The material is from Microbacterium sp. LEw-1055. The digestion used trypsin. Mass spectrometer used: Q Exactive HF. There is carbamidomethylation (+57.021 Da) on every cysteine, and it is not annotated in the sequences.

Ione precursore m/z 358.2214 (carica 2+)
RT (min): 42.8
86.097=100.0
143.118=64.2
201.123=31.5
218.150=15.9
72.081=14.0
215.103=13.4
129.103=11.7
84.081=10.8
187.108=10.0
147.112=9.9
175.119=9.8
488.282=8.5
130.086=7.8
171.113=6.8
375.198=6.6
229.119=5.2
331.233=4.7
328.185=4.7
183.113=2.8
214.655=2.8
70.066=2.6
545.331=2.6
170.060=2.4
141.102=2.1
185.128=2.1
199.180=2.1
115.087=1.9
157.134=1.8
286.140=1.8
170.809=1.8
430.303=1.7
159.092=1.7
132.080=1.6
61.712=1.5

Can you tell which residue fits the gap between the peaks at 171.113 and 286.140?
The spacing comes out at 115.027. That corresponds to aspartate (D), residue mass 115.027.

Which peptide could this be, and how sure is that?
GLDVIAK, 0.99

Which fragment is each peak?
147.112,y1 +K
218.150,y2 +A
331.233,y3 +I
430.303,y4 +V
545.331,y5 +D
171.113,b2 +GL
286.140,b3 +D
129.103,y1-H2O
130.086,y1-NH3
201.123,y2-NH3
143.118,a2
157.134,internal-IA-CO
185.128,internal-IA
187.108,internal-DV-CO
215.103,internal-DV
229.119,internal-LD
328.185,internal-LDV
72.081,Imm-V
84.081,Imm-K-NH3
86.097,Imm-L/I

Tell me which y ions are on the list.
y1, y2, y3, y4 and y5.